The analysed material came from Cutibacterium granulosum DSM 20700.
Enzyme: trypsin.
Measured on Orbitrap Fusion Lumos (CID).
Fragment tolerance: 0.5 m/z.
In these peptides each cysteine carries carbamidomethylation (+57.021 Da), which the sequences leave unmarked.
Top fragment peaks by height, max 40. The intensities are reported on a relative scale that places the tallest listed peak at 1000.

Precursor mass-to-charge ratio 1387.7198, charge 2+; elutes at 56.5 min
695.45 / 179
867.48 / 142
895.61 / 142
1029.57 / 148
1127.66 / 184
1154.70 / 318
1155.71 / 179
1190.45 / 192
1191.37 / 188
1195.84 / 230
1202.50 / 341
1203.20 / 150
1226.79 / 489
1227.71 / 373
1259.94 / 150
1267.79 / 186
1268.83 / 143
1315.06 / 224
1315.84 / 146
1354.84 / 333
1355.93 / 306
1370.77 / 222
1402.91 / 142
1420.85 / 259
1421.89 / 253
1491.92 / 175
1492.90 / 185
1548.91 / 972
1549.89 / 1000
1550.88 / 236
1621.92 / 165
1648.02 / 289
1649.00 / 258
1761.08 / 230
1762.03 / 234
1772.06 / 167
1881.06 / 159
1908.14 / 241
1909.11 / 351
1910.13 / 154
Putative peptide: KENPGQNVFLVGHSLGAMTVQSYGIK 0.90
Molecular formula: C123H196N34O37S
Monoisotopic mass: 2773.4221 Da
Explained intensity: 78%
Bonds covered: 11 of 25
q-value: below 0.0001
Peak annotations: 695.45 is y6; 867.48 is b8; 895.61 is y8; 1127.66 is b10; 1154.70 is y11; 1155.71 is y11 isotope; 1202.50 is y23^2+; 1226.79 is b11; 1227.71 is b11 isotope; 1267.79 is y12; 1268.83 is y12 isotope; 1315.06 is b25^2+ or y25-H2O^2+; 1354.84 is y13; 1355.93 is y13 isotope; 1402.91 is b13-H2O; 1420.85 is b13; 1421.89 is b13 isotope; 1491.92 is y14; 1492.90 is y14 isotope; 1548.91 is y15; 1549.89 is y15 isotope; 1648.02 is y16; 1649.00 is y16 isotope; 1761.08 is y17; 1762.03 is y17 isotope; 1908.14 is y18; 1909.11 is y18 isotope